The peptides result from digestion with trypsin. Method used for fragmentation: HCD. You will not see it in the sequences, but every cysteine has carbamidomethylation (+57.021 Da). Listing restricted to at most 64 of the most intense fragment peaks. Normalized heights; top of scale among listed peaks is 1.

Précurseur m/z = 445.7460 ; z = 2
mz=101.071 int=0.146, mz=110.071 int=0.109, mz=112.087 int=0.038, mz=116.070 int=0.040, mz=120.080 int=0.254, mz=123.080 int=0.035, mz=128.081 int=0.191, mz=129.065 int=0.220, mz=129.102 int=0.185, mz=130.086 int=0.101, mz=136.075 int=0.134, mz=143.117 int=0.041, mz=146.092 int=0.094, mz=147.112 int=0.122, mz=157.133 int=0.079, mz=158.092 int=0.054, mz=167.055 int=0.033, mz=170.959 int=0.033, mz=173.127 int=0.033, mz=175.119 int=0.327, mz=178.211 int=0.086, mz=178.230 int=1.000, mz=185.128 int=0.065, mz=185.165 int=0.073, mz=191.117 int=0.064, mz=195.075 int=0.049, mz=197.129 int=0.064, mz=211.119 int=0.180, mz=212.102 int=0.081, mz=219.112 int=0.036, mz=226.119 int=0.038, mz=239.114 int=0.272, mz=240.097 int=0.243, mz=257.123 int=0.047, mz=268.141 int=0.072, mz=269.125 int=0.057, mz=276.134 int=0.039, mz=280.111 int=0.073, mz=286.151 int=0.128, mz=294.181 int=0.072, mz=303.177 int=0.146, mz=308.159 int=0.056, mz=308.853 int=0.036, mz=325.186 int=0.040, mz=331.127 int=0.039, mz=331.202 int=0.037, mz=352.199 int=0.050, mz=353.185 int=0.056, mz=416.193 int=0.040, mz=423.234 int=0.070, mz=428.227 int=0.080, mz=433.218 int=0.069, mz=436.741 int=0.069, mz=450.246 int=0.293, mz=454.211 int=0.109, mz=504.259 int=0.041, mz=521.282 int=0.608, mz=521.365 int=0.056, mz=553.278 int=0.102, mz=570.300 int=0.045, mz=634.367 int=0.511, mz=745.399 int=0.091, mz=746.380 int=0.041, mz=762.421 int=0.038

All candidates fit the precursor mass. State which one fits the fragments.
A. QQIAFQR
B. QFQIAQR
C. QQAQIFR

Candidate A: QQIAFQR.

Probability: 0.99
Fragment ions: 175.119 y1, 303.177 y2, 450.246 y3, 521.282 y4, 634.367 y5, 762.421 y6, 257.123 b2, 158.092 y1-NH3, 286.151 y2-NH3, 433.218 y3-NH3, 504.259 y4-NH3, 745.399 y6-NH3, 239.114 b2-H2O, 240.097 b2-NH3, 352.199 b3-H2O, 353.185 b3-NH3, 423.234 b4-H2O, 570.300 b5-H2O, 101.071 a1, 436.741 precursor-H2O(2+), 157.133 int. IA-CO, 185.128 int. IA, 191.117 int. AF-CO, 219.112 int. AF, 276.134 int. FQ, 112.087 immonium R-NH3, 120.080 immonium F